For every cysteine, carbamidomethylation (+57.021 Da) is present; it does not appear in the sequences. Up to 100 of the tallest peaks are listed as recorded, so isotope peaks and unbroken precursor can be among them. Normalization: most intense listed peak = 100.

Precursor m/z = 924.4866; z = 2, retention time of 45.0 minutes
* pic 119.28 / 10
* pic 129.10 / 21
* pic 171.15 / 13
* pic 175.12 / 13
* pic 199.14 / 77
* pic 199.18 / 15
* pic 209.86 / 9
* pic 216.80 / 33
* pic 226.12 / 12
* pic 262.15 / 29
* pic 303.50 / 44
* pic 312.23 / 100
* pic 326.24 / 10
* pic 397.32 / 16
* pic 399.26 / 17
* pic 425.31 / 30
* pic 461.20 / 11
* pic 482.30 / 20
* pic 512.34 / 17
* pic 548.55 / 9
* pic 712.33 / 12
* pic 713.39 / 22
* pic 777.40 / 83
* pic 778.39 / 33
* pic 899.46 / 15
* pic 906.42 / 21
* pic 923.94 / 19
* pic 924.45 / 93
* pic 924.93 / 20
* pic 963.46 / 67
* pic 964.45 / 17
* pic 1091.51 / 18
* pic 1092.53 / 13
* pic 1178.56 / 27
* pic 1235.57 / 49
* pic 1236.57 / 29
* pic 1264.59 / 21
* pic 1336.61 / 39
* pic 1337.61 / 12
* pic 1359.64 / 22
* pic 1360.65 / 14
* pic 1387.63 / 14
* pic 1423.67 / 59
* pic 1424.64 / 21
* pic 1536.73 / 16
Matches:
* VVILSTGSQGEPM[+15.9949]SALSR | very strong, 99%
Mods: oxidation on M13
Chemical formula: C77H134N22O28S
Theoretical neutral mass: 1846.9459 Da
Error: +6.9 ppm
Bonds covered: 12 of 17
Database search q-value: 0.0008
Measured neutral mass: 1846.959 Da
Assigned peaks:
171.15: a2
175.12: y1
199.14: b2
262.15: y2
312.23: b3
326.24: internal VIL
397.32: a4
425.31: b4
512.34: b5
712.33: y14(2+)
713.39: y7-CH4SO
777.40: y7
778.39: y7 iso1
899.46: y9-CH4SO
906.42: y8
963.46: y9
1091.51: y10
1178.56: y11
1235.57: y12
1236.57: y12 iso1
1336.61: y13
1337.61: y13 iso1
1423.67: y14
1536.73: y15

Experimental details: The sample material stems from Cohnella sp. Recorded for this sample: strain: 56 VKM B-36720; genome: JAZDQE000000000; material: culture supernatant (secretome); extract: in-gel tryptic digest. Digestion: trypsin. Setup: Q Exactive HF, HCD.